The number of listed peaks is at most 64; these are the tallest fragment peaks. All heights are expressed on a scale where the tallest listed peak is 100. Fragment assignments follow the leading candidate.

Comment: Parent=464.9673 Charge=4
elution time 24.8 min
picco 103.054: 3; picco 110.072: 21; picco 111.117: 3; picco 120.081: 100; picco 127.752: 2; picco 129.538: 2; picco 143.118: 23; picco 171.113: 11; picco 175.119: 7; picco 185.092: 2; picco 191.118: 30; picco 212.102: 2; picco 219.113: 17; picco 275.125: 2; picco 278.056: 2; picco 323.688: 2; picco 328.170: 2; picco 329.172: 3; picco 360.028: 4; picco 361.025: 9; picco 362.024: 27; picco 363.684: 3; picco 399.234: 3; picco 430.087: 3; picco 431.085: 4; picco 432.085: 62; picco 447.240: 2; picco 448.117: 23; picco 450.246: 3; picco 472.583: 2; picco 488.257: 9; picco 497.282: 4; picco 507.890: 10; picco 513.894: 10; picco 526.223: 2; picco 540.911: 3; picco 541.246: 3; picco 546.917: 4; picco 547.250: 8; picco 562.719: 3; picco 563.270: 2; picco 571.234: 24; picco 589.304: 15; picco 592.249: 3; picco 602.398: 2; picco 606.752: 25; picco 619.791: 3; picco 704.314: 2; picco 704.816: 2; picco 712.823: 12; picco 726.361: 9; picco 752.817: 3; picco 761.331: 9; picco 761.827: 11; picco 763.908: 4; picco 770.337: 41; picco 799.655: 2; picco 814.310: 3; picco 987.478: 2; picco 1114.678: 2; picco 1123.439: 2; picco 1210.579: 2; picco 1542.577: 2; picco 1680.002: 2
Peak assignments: y1 175.119, y4 488.257, y5 589.304, y6 726.361, y6 2+ 363.684, y8 987.478, y10 2+ 619.791, y12 2+ 712.823, y13 2+ 770.337, y13 3+ 513.894, y14 3+ 546.917, b2 219.113, y12-NH3 2+ 704.314, y13-H2O 2+ 761.331, y13-NH3 2+ 761.827, a2 191.118, internal AV-CO 143.118, internal AV 171.113, imm(H) 110.072, imm(F) 120.081, y12-NH3 2+ 13C 704.816
Match: FAVN[+0.9840]GENHNFHTANQR [99%]
Monoisotopic mass: 1855.8350 Da
Mass error: +2.7 ppm
Backbone bonds with an ion: 9 of 15
Protein match: Prospero homeobox protein 1 (PROX1, Q92786)
Position in protein: 393-408
Taxon: Homo sapiens

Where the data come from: The sample under study is from Homo sapiens. Proteins were proteolysed with trypsin. Fragmentation: HCD.